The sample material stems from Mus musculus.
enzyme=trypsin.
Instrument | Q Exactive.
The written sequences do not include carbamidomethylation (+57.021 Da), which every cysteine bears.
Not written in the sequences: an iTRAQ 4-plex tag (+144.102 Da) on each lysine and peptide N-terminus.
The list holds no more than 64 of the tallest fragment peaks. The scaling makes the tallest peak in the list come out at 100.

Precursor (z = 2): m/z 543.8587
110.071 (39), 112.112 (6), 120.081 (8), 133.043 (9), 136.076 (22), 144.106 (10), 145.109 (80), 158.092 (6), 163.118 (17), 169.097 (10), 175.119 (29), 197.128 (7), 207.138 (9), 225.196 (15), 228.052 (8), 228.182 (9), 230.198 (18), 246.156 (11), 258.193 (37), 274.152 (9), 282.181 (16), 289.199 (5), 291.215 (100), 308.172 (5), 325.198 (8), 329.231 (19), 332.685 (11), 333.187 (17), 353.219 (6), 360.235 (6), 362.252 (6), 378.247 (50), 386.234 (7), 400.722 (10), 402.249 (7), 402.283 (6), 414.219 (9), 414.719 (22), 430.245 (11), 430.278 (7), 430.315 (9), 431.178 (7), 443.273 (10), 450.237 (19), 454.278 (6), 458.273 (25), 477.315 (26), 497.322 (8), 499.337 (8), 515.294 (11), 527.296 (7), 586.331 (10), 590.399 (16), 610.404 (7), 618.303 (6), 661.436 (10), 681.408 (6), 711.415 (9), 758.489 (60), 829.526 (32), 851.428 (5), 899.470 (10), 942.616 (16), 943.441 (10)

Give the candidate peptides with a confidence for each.
LAPALSVK
ID confidence: 0.95

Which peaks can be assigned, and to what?
291.215 y1 | 477.315 y3 | 590.399 y4 | 661.436 y5 | 758.489 y6 | 829.526 y7 | 258.193 b1 | 329.231 b2 | 497.322 b4 | 610.404 b5 | 230.198 a1 | 282.181 PAL internal | 353.219 APAL internal | 145.109 whole tag

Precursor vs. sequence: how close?
Taking 543.8599 as the calculated m/z, the error equals -2.2 ppm.

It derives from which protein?
Transaldolase (Taldo1, Q93092), residues 270 to 277.